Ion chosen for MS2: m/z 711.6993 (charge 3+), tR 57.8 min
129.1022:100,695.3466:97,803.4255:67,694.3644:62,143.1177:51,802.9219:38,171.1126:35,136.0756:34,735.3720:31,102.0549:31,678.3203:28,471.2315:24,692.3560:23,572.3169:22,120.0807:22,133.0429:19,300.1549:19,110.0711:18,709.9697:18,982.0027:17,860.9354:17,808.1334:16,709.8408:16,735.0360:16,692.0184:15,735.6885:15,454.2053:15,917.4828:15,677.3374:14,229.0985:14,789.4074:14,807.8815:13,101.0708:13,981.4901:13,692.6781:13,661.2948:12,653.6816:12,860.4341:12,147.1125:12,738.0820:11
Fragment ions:
147.1125 → y1 +K
789.4074 → y8
803.4255 → y15 2+
860.9354 → y16 2+ +D
917.4828 → y17 2+ +I
982.0027 → y18 2+ +E
171.1126 → b2 +GL
300.1549 → b3 +E
129.1022 → y1-H2O
143.1177 → a2
101.0708 → imm. Q
102.0549 → imm. E
110.0711 → imm. H
Leading candidate: GLEIDPHN[Deamidated]EPLKSGLADAQK
Probability: 75%
Neutral mass: 2132.076 Da

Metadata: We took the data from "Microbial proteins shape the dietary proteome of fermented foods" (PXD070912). Experimental condition: material: tempeh; extract: SDS lysate, S-Trap tryptic peptides. The digestion used trypsin. Mass spectrometer Orbitrap Exploris 480, fragmentation HCD.